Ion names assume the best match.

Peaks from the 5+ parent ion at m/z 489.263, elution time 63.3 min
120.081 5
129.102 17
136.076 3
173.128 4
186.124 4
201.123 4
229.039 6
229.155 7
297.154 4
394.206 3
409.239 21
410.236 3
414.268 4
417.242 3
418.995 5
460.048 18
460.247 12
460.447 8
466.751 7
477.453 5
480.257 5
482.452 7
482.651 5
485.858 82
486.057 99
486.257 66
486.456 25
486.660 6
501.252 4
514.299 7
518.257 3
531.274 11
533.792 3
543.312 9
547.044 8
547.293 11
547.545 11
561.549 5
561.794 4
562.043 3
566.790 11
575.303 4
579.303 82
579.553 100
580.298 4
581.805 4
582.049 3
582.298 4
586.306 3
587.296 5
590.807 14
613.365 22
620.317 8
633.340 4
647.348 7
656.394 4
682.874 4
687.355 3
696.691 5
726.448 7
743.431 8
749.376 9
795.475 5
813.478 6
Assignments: y3 +LRE at 417.24; y6++ +IMR at 409.24; y7++ +D at 466.75; y8++ +E at 531.27; y9++ +A at 566.79; y14+++ at 587.30; y15+++ +V at 620.32; b15+++ at 580.30; y5-NH3 at 687.36; b9-NH3++ at 533.79; b10-NH3++ at 590.81; b11-NH3++ at 647.35; b12-NH3++ at 682.87; prec-NH3^5 at 485.86; prec-NH3^5 13C at 486.06; prec-NH3^5 13C2 at 486.26; prec-NH3^5 13C3 at 486.46
Potential peptides:
#1 KARVEVERDNLAEDIMRLRE: 90%
Modifications: none
Formula: C101H176N34O34S
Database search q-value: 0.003
Source protein: Vimentin (VIM, P08670)
Residues: 168-187
Protein's organism: Homo sapiens
Measured neutral mass: 2441.279 Da
Residues whose order the peaks leave open: K1-E5, E7-L11, M16-R17, L18-E20

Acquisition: Biological source: Homo sapiens. Digestion was done with Lys-N. Run on Orbitrap Eclipse, fragmented with HCD.